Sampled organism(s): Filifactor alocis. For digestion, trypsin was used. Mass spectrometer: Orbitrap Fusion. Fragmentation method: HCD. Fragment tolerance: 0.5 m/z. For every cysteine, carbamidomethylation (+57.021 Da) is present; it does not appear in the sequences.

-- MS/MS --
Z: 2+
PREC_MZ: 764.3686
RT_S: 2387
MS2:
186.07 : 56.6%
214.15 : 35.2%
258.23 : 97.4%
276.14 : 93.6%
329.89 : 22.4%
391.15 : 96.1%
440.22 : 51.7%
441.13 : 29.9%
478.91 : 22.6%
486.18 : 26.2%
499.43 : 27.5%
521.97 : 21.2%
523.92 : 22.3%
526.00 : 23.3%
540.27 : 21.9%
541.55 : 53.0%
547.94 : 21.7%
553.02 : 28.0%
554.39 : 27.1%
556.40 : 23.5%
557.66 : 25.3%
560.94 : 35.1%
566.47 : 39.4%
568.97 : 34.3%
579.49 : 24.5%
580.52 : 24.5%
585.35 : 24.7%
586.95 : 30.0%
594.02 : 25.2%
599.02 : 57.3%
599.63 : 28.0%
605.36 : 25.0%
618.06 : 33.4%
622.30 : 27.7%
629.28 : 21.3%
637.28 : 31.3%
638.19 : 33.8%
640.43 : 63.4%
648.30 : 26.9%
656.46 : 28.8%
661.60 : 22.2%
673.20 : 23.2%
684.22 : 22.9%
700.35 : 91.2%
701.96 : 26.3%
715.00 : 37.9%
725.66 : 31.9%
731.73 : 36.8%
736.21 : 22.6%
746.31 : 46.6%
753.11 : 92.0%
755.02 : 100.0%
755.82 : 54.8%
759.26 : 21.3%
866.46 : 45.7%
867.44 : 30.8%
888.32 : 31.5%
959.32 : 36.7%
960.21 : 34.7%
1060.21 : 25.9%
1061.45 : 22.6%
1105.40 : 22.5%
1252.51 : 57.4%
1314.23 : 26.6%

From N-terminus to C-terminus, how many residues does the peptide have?
14 amino acid residues.

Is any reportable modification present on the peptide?
No modifications to list.

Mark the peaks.
276.14	y2
391.15	y3
521.97	y10-H2O 2+
599.63	y11 2+
605.36	y5
622.30	b6-H2O
640.43	b6
656.46	y12 2+
736.21	b7-NH3
753.11	b7
755.02	p-H2O 2+
866.46	b8
867.44	b8 M+1
888.32	y8
959.32	y9
1252.51	b12

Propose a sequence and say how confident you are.
SENHTALIGVDDEK
Reliability: confident, 99%
Also possible: none found

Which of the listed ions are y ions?
y2, y3, y5, y8, y9, y11 and y12.